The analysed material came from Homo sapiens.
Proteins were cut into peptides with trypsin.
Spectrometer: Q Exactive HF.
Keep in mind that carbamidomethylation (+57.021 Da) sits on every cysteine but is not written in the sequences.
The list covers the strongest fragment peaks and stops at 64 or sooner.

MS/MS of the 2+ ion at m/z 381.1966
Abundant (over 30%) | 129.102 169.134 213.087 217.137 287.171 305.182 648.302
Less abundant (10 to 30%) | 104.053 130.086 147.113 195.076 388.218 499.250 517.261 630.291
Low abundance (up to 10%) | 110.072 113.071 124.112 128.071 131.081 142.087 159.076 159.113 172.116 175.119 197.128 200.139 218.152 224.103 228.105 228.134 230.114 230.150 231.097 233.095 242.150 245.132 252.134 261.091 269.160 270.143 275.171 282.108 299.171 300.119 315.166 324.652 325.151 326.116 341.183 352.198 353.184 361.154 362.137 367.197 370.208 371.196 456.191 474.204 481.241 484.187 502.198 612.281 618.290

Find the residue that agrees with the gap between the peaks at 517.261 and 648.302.
A residue mass of 131.040, that of methionine (M), matches the observed gap of 131.041.

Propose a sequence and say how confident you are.
1. IMPDSAK (95%)

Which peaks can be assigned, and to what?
{"immonium M": 104.053, "y1-H2O": 129.102, "y1-NH3": 130.086, "int SA-CO": 131.081, "y1": 147.113, "int SA": 159.076, "y2-H2O": 200.139, "int PD": 213.087, "a2": 217.137, "y2": 218.152, "b2": 245.132, "int PDS-H2O": 282.108, "y3-H2O": 287.171, "int PDS": 300.119, "y3": 305.182, "y6++": 324.652, "y5-H2O": 499.250, "y5": 517.261, "y6-H2O": 630.291, "y6": 648.302}

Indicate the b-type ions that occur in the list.
b2.

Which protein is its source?
1-phosphatidylinositol 4,5-bisphosphate phosphodiesterase epsilon-1 (PLCE1, Q9P212), residues 94 to 100.

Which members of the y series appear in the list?
y1, y2, y3, y5 and y6.